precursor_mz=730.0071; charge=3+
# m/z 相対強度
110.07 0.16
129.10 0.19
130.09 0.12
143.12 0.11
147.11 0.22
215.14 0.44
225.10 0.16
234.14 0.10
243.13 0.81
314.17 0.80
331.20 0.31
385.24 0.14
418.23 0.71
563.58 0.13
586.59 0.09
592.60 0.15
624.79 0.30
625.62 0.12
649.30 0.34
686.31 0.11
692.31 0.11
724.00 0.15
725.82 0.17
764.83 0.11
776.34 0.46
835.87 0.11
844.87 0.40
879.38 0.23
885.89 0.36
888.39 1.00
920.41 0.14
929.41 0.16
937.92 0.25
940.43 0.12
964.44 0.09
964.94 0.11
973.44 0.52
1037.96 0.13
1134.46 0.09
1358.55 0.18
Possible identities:
#1 LEAVSHTSDMHRGYADSPSK: confident
Theoretical neutral mass: 2187.0015 Da; Bonds covered: 12 of 19; Protein match: Adenylyl cyclase-associated protein 1 (CAP1, Q01518); Position in protein: 18-37; Order taken from the database: S8-D9, M10-D16
Annotation:
Imm-H: 110.07
y1-H2O: 129.10
y1-NH3: 130.09
y1: 147.11
a2: 215.14
int SH: 225.10
y2: 234.14
b2: 243.13
b3: 314.17
y3: 331.20
y4: 418.23
y11 2+: 624.79
y17 3+: 625.62
y18 3+: 649.30
y19 3+: 692.31
p-H2O 3+: 724.00
y13 2+: 725.82
y14 2+: 776.34
y15-H2O 2+: 835.87
y15 2+: 844.87
y16-H2O 2+: 879.38
b16 2+: 885.89
y16 2+: 888.39
b17-H2O 2+: 920.41
b17 2+: 929.41
y17 2+: 937.92
b9: 940.43
y18-H2O 2+: 964.44
y18-NH3 2+: 964.94
y18 2+: 973.44
y19 2+: 1037.96

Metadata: Sample origin: Homo sapiens. The sample: material: right atrium biopsy; clinical group: mitral valve regurgitation; fraction: 3. Cleaved with trypsin. The instrument was Q Exactive, and the fragmentation method was HCD.